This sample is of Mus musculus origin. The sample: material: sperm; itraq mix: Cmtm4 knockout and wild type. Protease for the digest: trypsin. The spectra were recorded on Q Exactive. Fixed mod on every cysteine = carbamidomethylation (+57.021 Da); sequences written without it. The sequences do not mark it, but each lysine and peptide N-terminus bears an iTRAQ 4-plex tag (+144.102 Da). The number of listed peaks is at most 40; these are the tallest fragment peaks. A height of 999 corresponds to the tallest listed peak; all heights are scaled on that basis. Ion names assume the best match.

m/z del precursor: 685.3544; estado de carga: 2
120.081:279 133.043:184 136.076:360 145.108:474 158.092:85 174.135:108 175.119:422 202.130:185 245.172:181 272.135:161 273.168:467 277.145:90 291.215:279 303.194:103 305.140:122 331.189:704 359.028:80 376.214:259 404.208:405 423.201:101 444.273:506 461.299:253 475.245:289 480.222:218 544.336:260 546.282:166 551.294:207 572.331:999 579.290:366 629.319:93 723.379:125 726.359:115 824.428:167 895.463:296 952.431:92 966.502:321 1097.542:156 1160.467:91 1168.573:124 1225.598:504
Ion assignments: 136.076 is imm Y, 145.108 is tag ion, 158.092 is y(1)-NH3, 174.135 is a(1), 175.119 is y(1), 202.130 is b(1), 245.172 is a(2), 272.135 is y(2)-NH3, 273.168 is b(2), 376.214 is a(3), 404.208 is b(3), 475.245 is b(4), 546.282 is b(5), 629.319 is b(6)-H2O, 723.379 is y(6), 824.428 is y(7), 895.463 is y(8), 966.502 is y(9), 1097.542 is y(10), 1168.573 is y(11)
Likeliest peptide: GAMAATYSALNR [very high]
PTMs: only the fixed ones | Chemical formula: C55[13C]3H96N17[15N]O18S | Calculated mass: 1368.6942 Da | Precursor mass error: +0.1 ppm | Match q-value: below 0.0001 | Taxon: Mus musculus | Observed mass: 1368.694 Da